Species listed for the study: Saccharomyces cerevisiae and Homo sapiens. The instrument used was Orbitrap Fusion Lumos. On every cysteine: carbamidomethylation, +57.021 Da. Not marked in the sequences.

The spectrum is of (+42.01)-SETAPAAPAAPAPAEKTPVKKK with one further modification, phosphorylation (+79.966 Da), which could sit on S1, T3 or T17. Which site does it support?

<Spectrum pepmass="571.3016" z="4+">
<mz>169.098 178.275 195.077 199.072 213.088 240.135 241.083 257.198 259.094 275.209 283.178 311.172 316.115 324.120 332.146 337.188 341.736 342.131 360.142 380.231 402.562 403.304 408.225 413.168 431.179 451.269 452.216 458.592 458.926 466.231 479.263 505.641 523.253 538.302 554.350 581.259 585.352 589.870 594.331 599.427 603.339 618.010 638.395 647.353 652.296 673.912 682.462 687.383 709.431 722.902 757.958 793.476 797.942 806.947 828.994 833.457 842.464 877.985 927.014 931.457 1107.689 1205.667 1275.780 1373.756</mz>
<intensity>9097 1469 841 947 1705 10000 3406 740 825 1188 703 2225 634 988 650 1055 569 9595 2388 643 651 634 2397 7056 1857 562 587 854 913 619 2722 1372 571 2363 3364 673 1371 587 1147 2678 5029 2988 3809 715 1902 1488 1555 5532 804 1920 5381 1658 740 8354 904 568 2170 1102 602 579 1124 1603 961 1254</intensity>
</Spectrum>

Answer: T17 ((+42.01)-SETAPAAPAAPAPAEKT(+79.97)PVKKK). With the modification on T17 there is a fit to y10++ at 603.339, y12++ at 687.383 and y15++ at 806.947; with it on T3 there is not. The modification must be on T17, not on S1, to fit y10++ at 603.339, y12++ at 687.383 and y15++ at 806.947.

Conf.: confident
Interpreted peaks: 240.135 APA internal, 342.131 b3-H2O, 169.098 AP internal, 806.947 y15++, 413.168 b4-H2O, 687.383 y12++, 757.958 y15-H3PO4++, 603.339 y10++, 638.395 y12-H3PO4++, 241.083 b2-H2O, 554.350 y10-H3PO4++, 618.010 y18+++, 479.263 PAAPAA internal, 599.427 y5, 408.225 PAAPA internal, 360.142 b3, 538.302 y15+++, 311.172 APAA internal, 842.464 y16++, 722.902 y13++, 652.296 b7-H2O, 431.179 b4, 793.476 y16-H3PO4++, 1205.667 y10, 682.462 y6-H3PO4, 673.912 y13-H3PO4++, 1373.756 y12, 275.209 y2, 594.331 y10-H2O++, 1107.689 y10-H3PO4, 877.985 y17++, 337.188 PAAP internal, 1275.780 y12-H3PO4, 458.926 y12+++ M+1, 828.994 y17-H3PO4++, 458.592 y12+++, 259.094 b2, 709.431 y14-H3PO4++, 257.198 y2-H2O, 797.942 y15-H2O++, 581.259 b6-H2O, 402.562 y10+++, 332.146 a3, 403.304 y3, 466.231 PAPAE internal, 589.870 y11-H3PO4++, 341.736 y6-H3PO4++, 833.457 y16-H2O++